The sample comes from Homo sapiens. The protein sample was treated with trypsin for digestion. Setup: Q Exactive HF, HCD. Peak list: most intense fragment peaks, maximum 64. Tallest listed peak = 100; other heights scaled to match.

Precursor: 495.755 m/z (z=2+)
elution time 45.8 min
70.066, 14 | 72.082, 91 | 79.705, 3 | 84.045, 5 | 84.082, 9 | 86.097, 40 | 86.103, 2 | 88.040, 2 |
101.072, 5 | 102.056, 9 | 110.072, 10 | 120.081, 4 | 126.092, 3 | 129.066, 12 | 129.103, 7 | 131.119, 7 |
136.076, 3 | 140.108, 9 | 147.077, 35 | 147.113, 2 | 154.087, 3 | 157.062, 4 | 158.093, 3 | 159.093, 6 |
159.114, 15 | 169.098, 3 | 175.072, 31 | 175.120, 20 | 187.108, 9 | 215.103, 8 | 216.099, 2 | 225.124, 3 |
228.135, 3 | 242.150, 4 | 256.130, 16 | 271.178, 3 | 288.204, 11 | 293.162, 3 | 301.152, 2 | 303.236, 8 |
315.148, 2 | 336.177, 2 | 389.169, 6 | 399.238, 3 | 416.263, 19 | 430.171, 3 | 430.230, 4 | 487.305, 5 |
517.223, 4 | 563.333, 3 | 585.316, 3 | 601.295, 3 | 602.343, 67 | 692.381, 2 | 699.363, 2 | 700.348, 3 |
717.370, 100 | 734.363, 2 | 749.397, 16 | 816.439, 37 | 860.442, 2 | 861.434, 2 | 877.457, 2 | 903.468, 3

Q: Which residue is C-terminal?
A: It is arginine (R).

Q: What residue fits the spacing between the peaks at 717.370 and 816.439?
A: It works out to 99.069, which fits valine (V) (residue mass 99.068).

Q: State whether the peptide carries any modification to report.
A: None to report.

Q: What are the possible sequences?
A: SSVDWQIR [confident, 99%]

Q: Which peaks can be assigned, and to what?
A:
y5 717.37
imm V 72.08
y4 602.34
imm L/I 86.10
y6 816.44
a2 147.08
b2 175.07
y1 175.12
y3 416.26
b3-H2O 256.13
internal-SV-CO 159.11
y2 288.20
internal-SV 187.11
internal-VD 215.10
imm W 159.09
b4 389.17
imm Q-NH3 84.05
imm Q 101.07
b2-H2O 157.06
internal-QI 242.15
internal-SV-H2O 169.10
y3-NH3 399.24
internal-DWQ 430.17
y1-NH3 158.09
y5-NH3 700.35
y2-NH3 271.18
y4-NH3 585.32
y7 903.47
y4-NH3^2 293.16
y5-H2O 699.36
imm D 88.04
internal-WQ 315.15

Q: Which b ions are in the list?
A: b2 and b4.